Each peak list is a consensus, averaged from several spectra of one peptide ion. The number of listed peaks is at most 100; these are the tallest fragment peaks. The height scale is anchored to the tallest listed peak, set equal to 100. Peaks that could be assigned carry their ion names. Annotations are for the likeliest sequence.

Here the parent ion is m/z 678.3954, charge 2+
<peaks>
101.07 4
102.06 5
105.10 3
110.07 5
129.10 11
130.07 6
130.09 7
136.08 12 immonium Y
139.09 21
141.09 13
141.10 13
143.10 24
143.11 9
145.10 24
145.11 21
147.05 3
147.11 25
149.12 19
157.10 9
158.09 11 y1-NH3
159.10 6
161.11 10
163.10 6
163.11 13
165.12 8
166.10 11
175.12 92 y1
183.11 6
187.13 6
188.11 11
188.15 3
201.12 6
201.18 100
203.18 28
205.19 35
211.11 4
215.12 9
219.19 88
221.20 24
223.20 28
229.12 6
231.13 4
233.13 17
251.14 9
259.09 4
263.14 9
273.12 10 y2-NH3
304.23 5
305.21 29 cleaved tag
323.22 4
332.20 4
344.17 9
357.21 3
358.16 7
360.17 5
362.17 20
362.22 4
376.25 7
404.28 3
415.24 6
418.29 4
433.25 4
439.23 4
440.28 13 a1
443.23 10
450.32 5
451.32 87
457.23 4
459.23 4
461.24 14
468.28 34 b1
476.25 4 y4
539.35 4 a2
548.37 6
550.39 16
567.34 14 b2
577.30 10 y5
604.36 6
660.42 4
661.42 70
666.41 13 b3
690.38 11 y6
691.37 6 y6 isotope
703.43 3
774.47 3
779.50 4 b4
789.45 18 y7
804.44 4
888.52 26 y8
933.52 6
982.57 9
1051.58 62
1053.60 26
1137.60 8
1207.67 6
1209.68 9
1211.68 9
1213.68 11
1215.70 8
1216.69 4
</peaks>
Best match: [iTRAQ8plex]-YVVITSVDR
P(correct): 99%
Competing matches: none
Modified residues: an iTRAQ 8-plex tag on the N-terminus
Matched intensity: 21%
Cleavages seen: 6 of 8
Source protein: Lipoyl synthase (lipA, P60716)
Protein positions: 130-138
Taxon: Escherichia coli

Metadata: Source species: Escherichia coli. The peptide ions were fragmented by HCD.